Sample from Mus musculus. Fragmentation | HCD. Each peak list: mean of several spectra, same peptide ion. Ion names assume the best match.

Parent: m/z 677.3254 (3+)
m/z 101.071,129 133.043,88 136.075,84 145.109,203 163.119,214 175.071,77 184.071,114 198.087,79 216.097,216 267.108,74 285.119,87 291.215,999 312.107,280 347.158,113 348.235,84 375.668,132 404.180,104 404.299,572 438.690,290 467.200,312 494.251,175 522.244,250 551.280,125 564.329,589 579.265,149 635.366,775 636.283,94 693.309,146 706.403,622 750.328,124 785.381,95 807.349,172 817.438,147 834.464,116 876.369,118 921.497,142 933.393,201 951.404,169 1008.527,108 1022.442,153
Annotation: {"291.215": "y1", "404.299": "y2", "564.329": "y3", "635.366": "y4", "706.403": "y5", "834.464": "y6", "921.497": "y7", "1008.527": "y8", "312.107": "b1", "522.244": "b3", "579.265": "b4", "636.283": "b5", "693.309": "b6", "750.328": "b7", "807.349": "b8", "951.404": "b10", "1022.442": "b11", "817.438": "y6-17", "876.369": "b9-18", "933.393": "b10-18", "494.251": "a3", "175.071": "internal SS", "198.087": "internal SQ-18", "216.097": "internal SQ", "101.071": "immonium Q", "133.043": "immonium C(cam)", "145.109": "intact tag"}
Assignment: [iTRAQ4plex]-S[Phospho]PLGGGGGSGASSQAAC[Carbamidomethyl]LK[iTRAQ4plex], 0.99
Mods: an iTRAQ 4-plex tag on the N-terminus, phosphorylation on S1, carbamidomethylation on C17 and an iTRAQ 4-plex tag on K19 | Molecular formula: C74[13C]6H137N24[15N]2O31PS | Calculated mass: 2028.9543 Da | Share of listed intensity explained: 79% | Bonds covered: 16 of 18 | From protein: Male-specific lethal 1 homolog (Msl1, Q6PDM1) | Residues: 207-225 | Order taken from the database: P2-L3, S9-G10